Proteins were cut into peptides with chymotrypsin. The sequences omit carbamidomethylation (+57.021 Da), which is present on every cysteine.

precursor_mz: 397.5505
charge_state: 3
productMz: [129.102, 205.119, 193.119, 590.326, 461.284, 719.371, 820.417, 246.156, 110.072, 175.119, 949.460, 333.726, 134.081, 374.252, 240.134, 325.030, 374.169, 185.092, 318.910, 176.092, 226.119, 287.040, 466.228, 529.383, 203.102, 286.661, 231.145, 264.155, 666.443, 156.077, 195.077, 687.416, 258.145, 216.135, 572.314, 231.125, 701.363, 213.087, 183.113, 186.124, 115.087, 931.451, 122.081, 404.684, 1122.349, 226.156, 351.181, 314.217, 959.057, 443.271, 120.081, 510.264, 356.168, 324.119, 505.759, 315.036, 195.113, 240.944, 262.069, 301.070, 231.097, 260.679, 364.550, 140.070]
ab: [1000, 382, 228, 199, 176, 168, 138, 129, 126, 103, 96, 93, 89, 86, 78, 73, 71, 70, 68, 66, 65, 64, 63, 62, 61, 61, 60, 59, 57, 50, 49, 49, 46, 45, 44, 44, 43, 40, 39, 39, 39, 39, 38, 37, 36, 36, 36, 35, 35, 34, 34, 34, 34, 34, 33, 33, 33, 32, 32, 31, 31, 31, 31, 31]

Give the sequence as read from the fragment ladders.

Since the precursor at m/z 397.5505 has charge 3+, its neutral mass is 1189.630 Da.

y fragments, read from the C-terminus, starting with one water and one proton (19.018):
y1 175.119: +156.101 = R
y2 246.156: +71.037 = A
y3 374.252: +128.096 = K
y4 461.284: +87.032 = S
y5 590.326: +129.042 = E
y6 719.371: +129.045 = E
y7 820.417: +101.046 = T
y8 949.460: +129.043 = E
End of the y ladder to MH+: 241.18 = a gap that fits K + L/I (order open)

These singly charged ions give only part of the sequence: (241.18 Da)ETEESKAR.

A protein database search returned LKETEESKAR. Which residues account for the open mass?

Gap 241.18 -> LK (241.179)
Calculated mass 1189.630 Da; observed 1189.630 Da.

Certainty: confident
Peaks accounted for:
m/z 175.12: y_1
m/z 231.15: y_4(2+)
m/z 246.16: y_2
m/z 286.66: y_5-H2O(2+)
m/z 351.18: y_6-H2O(2+)
m/z 374.25: y_3
m/z 443.27: y_4-H2O
m/z 461.28: y_4
m/z 466.23: y_8-H2O(2+)
m/z 572.31: y_5-H2O
m/z 590.33: y_5
m/z 701.36: y_6-H2O
m/z 719.37: y_6
m/z 820.42: y_7
m/z 931.45: y_8-H2O
m/z 949.46: y_8